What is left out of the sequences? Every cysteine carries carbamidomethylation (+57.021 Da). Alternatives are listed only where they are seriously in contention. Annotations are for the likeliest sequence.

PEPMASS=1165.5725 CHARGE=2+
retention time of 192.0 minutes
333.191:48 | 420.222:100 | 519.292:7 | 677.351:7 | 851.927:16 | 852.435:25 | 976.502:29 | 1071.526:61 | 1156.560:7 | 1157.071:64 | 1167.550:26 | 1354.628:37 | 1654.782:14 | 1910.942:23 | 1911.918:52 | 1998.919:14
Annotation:
  333.191 y2
  420.222 y3
  519.292 y4
  677.351 y6
  976.502 y9
  851.927 y15^2
  1071.526 b9
  1354.628 b12
  1910.942 b18
  1156.560 p-H2O^2
  1157.071 p-NH3^2
  852.435 y15^2 isotope
Best hit: STPNLDTWRPADAVESAVSWK
P(correct): 90%
Runners-up: nothing close
Mods: none | Elemental formula: C103H156N28O34 | Calculated monoisotopic mass: 2329.1339 Da | Precursor mass error: -1.5 ppm | Intensity explained: 80% | Backbone bonds with an ion: 7 of 20 | Taxon: Pseudomonas putida | Residues whose order the peaks leave open: S1-D6, T7-R9, P10-D12, A13-E15, S16-A17, W20-K21

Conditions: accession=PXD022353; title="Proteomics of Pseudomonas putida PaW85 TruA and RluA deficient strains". The sample is from Pseudomonas putida KT2440. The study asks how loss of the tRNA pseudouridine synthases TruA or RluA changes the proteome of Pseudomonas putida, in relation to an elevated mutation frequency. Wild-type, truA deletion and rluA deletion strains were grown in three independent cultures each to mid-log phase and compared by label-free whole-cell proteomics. Sample conditions: strain: PaW85 (KT2440 isogenic); material: whole cells; genotype: truA deletion; medium: M9 glucose + casamino acids; time: mid-log phase. The digestion used trypsin. Data were collected on LTQ Orbitrap XL.